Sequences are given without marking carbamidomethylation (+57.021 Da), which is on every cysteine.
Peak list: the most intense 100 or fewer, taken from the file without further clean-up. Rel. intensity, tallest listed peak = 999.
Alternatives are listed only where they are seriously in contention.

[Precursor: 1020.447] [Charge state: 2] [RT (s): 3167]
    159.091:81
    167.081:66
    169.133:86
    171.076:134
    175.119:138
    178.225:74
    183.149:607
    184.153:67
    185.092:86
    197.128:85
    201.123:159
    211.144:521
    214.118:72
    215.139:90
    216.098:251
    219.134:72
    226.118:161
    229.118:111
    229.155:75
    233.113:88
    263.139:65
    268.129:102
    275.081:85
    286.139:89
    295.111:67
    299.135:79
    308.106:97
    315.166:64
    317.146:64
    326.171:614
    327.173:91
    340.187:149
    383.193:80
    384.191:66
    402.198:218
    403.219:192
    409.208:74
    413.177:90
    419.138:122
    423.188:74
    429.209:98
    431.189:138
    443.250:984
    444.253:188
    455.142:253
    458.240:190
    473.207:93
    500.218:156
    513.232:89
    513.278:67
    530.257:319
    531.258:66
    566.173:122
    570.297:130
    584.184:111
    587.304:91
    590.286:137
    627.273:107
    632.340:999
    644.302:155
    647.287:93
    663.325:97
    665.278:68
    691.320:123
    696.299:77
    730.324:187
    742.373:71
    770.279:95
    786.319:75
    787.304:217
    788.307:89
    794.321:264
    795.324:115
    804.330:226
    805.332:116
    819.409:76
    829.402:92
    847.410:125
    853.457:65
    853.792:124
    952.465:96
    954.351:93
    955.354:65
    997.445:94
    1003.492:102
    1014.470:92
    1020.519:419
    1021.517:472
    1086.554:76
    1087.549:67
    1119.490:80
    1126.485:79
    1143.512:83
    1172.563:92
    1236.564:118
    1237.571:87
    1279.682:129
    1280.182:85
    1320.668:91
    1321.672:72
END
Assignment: TNTNVNCPIECFM(+15.99)PLDV - 0.99
Modified residues: oxidation on M13; Calculated mass: 2038.8798 Da; Explained intensity: 42%; Bond coverage: 11 of 16; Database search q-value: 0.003; Protein's organism: Homo sapiens; Cleavage: one end was not made by the enzyme; Stretches of unproven order: T1-N2, P8-I9, C11-F12, P14-L15, D16-V17
Peaks accounted for:
- 216.098: b2
- 233.113: y2
- 299.135: b3-18
- 315.166: TNV internal
- 317.146: b3
- 326.171: PLD internal
- 327.173: PLD internal M+1
- 340.187: PIE internal
- 413.177: b4-18
- 429.209: NTNV internal
- 431.189: b4
- 443.250: y4
- 444.253: y4 M+1
- 455.142: CFM(+15.99) internal
- 473.207: M(+15.99)PLD internal
- 500.218: CPIE internal
- 513.232: b5-17
- 530.257: b5
- 531.258: b5 M+1
- 584.184: ECFM(+15.99) internal
- 590.286: y5
- 627.273: b6-17
- 644.302: b6
- 647.287: PIECF internal
- 786.319: b7-18
- 787.304: b7-17
- 788.307: b7-17 M+1
- 794.321: PIECFM(+15.99) internal
- 795.324: PIECFM(+15.99) internal M+1
- 804.330: b7
- 805.332: b7 M+1
- 997.445: b9-17
- 1014.470: b9
- 1126.485: b10-17
- 1143.512: b10
- 1172.563: y10-64
- 1236.564: y10
- 1237.571: y10 M+1

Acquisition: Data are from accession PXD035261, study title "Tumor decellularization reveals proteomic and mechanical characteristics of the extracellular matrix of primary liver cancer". The specimen is from Homo sapiens. Enzyme: trypsin. The instrument in this experiment was Orbitrap Fusion Lumos; ions were fragmented by HCD.